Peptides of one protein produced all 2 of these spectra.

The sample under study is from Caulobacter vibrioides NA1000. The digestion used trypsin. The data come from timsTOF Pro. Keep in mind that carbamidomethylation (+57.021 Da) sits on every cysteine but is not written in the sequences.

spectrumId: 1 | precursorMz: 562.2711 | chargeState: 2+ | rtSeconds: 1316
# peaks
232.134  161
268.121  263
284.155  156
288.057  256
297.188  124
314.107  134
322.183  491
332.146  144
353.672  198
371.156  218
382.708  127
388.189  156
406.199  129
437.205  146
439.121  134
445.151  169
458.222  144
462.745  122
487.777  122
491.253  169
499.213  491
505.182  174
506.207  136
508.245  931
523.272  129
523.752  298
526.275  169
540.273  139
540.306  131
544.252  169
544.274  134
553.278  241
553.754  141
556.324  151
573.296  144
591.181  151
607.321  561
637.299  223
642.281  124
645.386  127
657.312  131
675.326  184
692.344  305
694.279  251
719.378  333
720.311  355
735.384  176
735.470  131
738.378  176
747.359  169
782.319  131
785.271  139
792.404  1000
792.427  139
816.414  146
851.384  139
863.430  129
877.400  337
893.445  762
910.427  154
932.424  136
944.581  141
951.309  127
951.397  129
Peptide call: ETTGQVADFR
Confidence: confident, 99%
Also possible: none in contention
Marked peaks: 322.183 is y2+, 508.245 is y4+, 607.321 is y5+, 735.384 is y6+, 792.404 is y7+, 893.445 is y8+, 332.146 is b3+, 388.189 is y7-NH3++, 371.156 is b4-H2O+, 499.213 is b5-H2O+, 553.278 is precursor-H2O++, 553.754 is precursor-NH3++

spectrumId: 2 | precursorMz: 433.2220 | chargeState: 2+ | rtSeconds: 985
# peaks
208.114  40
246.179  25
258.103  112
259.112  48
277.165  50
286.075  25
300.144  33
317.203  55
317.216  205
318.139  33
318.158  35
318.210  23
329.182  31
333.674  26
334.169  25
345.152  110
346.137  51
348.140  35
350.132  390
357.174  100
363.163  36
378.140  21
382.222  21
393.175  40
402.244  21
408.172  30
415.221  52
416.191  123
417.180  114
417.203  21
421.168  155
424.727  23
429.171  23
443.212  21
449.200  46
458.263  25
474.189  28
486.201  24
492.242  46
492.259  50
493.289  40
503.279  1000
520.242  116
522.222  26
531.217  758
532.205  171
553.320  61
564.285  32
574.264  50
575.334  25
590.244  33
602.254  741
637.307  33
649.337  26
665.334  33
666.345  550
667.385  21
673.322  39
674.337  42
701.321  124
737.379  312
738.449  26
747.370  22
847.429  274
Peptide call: QAYADAVK
Confidence: confident, 98%
Also possible: none in contention
Marked peaks: 246.179 is y2+, 317.216 is y3+, 503.279 is y5+, 666.345 is y6+, 333.674 is y6++, 737.379 is y7+, 363.163 is b3+, 208.114 is y4-NH3++, 345.152 is b3-H2O+, 346.137 is b3-NH3+, 416.191 is b4-H2O+, 531.217 is b5-H2O+, 532.205 is b5-NH3+, 602.254 is b6-H2O+, 701.321 is b7-H2O+, 350.132 is internal YAD, 357.174 is internal ADAV, 421.168 is internal AYAD

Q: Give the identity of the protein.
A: 4-hydroxyphenylpyruvate dioxygenase (CCNA_02616, A0A0H3CB33).

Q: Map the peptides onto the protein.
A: ETTGQVADFR (63-72), QAYADAVK (91-98).

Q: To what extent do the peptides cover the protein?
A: 18/357 residues (5%).